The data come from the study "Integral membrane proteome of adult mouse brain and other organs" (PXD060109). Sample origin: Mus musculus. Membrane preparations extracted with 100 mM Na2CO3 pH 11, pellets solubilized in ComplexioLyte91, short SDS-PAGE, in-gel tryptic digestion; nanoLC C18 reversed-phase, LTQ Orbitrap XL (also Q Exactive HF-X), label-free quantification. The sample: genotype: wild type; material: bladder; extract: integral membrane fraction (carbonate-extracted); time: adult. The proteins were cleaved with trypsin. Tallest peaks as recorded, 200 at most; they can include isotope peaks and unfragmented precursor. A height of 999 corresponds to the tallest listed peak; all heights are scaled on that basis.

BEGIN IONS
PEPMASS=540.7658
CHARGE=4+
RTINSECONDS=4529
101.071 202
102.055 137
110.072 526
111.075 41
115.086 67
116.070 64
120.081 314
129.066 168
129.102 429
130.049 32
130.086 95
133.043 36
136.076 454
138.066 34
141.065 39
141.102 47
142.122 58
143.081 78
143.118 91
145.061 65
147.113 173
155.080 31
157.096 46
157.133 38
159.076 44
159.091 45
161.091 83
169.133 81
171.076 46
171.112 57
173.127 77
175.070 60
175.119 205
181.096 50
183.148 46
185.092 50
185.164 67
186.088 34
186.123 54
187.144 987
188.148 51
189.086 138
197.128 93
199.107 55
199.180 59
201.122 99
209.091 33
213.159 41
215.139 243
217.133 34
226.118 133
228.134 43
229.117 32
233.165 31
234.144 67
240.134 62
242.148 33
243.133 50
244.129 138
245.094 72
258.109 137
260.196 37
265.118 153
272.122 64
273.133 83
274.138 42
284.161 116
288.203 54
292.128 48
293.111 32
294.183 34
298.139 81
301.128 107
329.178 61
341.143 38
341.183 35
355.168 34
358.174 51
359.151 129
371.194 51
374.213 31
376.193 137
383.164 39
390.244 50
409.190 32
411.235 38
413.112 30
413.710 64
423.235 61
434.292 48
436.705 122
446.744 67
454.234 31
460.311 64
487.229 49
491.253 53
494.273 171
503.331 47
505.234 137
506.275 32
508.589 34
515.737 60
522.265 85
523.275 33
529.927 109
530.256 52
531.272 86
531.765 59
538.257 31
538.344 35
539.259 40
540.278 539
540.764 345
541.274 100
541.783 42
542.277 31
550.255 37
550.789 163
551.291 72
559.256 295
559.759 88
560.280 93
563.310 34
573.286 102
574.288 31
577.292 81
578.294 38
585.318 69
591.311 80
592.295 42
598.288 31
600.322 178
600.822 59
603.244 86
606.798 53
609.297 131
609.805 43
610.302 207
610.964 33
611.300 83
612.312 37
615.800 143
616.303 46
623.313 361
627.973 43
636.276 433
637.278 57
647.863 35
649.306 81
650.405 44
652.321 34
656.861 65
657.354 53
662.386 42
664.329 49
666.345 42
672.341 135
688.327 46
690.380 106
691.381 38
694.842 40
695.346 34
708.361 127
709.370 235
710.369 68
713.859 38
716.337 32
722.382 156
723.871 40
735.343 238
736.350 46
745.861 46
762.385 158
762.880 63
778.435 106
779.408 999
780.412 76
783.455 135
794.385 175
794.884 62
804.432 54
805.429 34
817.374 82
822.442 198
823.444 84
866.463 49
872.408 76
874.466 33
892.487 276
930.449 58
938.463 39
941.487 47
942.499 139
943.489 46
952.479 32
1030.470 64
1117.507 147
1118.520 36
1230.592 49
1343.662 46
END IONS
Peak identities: imm(E) at 102.055, imm(H) at 110.072, imm(H) iso1 at 111.075, y1 at 175.119, a2 at 187.144, a2 iso1 at 188.148, b2-18 at 197.128, b2 at 215.139, internal KDP at 341.183, internal M(ox)LL at 374.213, y4 at 376.193, internal SGTH at 383.164, b7(2+) at 409.190, y8(2+) at 436.705, y9(2+) at 487.229, y5 at 505.234, y10(2+) at 515.737, y15(3+) at 529.927, precursor(4+) at 540.764, y11-18(2+) at 550.255, y11(2+) at 559.256, y11(2+) iso1 at 559.759, b5 at 573.286, b5 iso1 at 574.288, y12-18(2+) at 606.798, y17(3+) at 610.964, y12(2+) at 615.800, y12(2+) iso1 at 616.303, y6 at 636.276, y6 iso1 at 637.278, y18(3+) at 649.306, b6-18 at 652.321, y13(2+) at 672.341, y14-64(2+) at 713.859, y7 at 735.343, y7 iso1 at 736.350, y14(2+) at 745.861, y15-64(2+) at 762.385, y15-64(2+) iso1 at 762.880, y15(2+) at 794.385, y15(2+) iso1 at 794.884, b7 at 817.374, b8-64 at 866.463, y8 at 872.408, b8 at 930.449, y10 at 1030.470, y11 at 1117.507, y11 iso1 at 1118.520, y12 at 1230.592, y13 at 1343.662
Best hit: TLDKDPM(ox)LLSGTHVMEGSGR
Posterior probability: 0.99
Not ruled out: none
Chemical formula: C89H150N26O32S2
Mass error: -0.5 ppm
Matched intensity: 33%
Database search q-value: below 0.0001
From protein: Plasma membrane calcium-transporting ATPase 4 (Atp2b4, Q6Q477)
Species: Mus musculus